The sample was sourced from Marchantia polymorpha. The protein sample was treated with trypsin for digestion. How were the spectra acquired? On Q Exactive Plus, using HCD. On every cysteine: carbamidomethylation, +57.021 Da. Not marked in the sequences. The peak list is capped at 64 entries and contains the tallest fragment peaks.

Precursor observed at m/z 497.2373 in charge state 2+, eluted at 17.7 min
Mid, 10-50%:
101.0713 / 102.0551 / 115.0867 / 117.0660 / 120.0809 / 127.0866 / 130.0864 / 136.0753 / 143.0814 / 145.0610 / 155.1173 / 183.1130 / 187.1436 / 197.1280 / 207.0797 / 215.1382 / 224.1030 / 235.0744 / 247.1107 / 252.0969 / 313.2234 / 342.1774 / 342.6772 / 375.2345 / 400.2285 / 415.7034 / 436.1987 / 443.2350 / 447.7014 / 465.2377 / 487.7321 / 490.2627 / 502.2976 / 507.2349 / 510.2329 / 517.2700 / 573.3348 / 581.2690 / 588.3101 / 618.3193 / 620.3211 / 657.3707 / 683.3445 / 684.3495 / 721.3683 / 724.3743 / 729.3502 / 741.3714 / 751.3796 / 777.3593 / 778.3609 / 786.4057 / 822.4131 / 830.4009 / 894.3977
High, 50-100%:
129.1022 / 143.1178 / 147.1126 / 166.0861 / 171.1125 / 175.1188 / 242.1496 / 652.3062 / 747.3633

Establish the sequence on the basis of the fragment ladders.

The neutral mass calculated from the precursor m/z 497.2373 and charge 2+ is 992.460 Da.

y-ion series, C-terminus onward, starting at 19.018 (water plus a proton):
y1 175.1188: +156.1010 = R
y3 375.2345: +200.1157 = a gap that fits L/I + S, or T + V (order open)
y4 490.2627: +115.0282 = D
y5 618.3193: +128.0566 = Q
y6 747.3633: +129.0440 = E
y7 894.3977: +147.0344 = M(+15.99)
MH+ minus the last y ion: 99.07 = V

Reading, N- to C-terminus: VM[+15.9949]EQD[200.1157 Da]R (unresolved stretches are given as masses).

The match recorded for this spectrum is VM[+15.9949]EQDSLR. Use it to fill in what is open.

200.1157 = SL (calculated 200.116)
The whole peptide comes to 992.460 Da, against 992.460 measured.

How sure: 0.99
What each peak is:
101.0713,imm. Q
102.0551,imm. E
175.1188,y1
183.1130,b2-64
247.1107,b2
375.2345,y3
415.7034,y7-64(2+)
447.7014,y7(2+)
465.2377,precursor-64(2+)
490.2627,y4
618.3193,y5
729.3502,y6-18
747.3633,y6
830.4009,y7-64
894.3977,y7